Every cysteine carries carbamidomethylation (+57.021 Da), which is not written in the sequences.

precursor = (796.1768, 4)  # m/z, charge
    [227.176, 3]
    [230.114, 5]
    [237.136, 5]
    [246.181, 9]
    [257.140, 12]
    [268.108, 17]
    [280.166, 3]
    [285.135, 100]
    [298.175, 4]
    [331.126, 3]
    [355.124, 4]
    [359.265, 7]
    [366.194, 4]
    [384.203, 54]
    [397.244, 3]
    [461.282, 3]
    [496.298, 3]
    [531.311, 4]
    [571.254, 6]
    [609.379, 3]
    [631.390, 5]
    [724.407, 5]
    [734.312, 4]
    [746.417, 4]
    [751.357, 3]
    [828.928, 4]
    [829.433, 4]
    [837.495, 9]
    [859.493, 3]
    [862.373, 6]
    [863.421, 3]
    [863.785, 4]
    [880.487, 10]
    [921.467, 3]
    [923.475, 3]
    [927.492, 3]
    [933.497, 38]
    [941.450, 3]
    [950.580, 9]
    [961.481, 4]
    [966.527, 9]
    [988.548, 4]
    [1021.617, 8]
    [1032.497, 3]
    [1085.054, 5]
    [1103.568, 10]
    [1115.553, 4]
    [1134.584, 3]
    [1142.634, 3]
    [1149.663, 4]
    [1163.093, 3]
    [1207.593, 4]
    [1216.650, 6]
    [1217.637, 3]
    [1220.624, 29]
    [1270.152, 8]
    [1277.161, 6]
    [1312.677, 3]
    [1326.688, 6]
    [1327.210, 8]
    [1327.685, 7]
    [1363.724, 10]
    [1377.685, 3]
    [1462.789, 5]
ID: FHVPLPSRDETCIFALRPLSNTVGDLVK
Confidence: low
Fragment ions: 237.136 internal-HV | 246.181 y2 | 257.140 a2 | 280.166 internal-LPS-H2O | 285.135 b2 | 298.175 internal-LPS | 359.265 y3 | 366.194 b3-H2O | 384.203 b3 | 531.311 y5 | 933.497 y25+++ | 966.527 y26+++ | 1142.634 y11

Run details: This one is from Echinococcus multilocularis. Conditions of this sample: material: metacestode vesicle tissue; method: nanoLC C18, Q Exactive, data-dependent label-free. Digestion was done with trypsin. Acquired with HCD fragmentation.